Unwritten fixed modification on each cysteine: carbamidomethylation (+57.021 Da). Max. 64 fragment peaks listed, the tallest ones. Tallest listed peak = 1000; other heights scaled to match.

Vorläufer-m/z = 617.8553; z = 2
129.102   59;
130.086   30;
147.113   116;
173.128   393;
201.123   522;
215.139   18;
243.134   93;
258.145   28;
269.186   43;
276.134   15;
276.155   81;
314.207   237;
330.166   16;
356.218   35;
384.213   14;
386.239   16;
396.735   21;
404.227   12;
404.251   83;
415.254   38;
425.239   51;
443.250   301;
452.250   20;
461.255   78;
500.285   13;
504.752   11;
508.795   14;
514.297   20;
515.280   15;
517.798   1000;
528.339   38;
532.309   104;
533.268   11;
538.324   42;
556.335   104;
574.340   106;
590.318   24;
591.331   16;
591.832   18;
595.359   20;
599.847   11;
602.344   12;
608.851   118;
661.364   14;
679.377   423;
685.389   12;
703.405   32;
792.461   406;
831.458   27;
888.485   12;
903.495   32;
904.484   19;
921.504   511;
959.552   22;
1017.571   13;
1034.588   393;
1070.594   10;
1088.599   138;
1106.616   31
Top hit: SLLEIFQKEK
Est. probability: 99%
Alternatives: none in contention
Calculated mass: 1233.6969 Da; Explained intensity: 96%
Ions assigned:
129.102   59 y1-H2O;
130.086   30 y1-NH3;
147.113   116 y1;
173.128   393 a2;
201.123   522 b2;
215.139   18 internal LE-CO;
243.134   93 internal LE;
258.145   28 y2-H2O;
269.186   43 none;
276.134   15 internal FQ;
276.155   81 y2;
314.207   237 b3;
330.166   16 none;
356.218   35 internal LLE;
384.213   14 none;
386.239   16 y3-H2O;
396.735   21 y6^2+;
404.227   12 internal FQK;
404.251   83 y3;
415.254   38 a4;
425.239   51 b4-H2O;
443.250   301 b4;
452.250   20 y7-H2O^2+;
461.255   78 y7^2+;
500.285   13 none;
504.752   11 none;
508.795   14 y8-H2O^2+;
514.297   20 y4-H2O;
515.280   15 y4-NH3;
517.798   1000 y8^2+;
528.339   38 a5;
532.309   104 y4;
533.268   11 internal FQKE;
538.324   42 b5-H2O;
556.335   104 b5;
574.340   106 y9^2+;
590.318   24 none;
591.331   16 none;
591.832   18 none;
595.359   20 none;
599.847   11 none;
602.344   12 none;
608.851   118 parent-H2O^2+;
661.364   14 y5-H2O;
679.377   423 y5;
685.389   12 b6-H2O;
703.405   32 b6;
792.461   406 y6;
831.458   27 b7;
888.485   12 none;
903.495   32 y7-H2O;
904.484   19 y7-NH3;
921.504   511 y7;
959.552   22 b8;
1017.571   13 y8-NH3;
1034.588   393 y8;
1070.594   10 b9-H2O;
1088.599   138 b9;
1106.616   31 none

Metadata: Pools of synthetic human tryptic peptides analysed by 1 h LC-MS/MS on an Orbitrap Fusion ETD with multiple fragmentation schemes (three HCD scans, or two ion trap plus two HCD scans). Fragmentation was carried out by HCD. Source: synthetic peptides.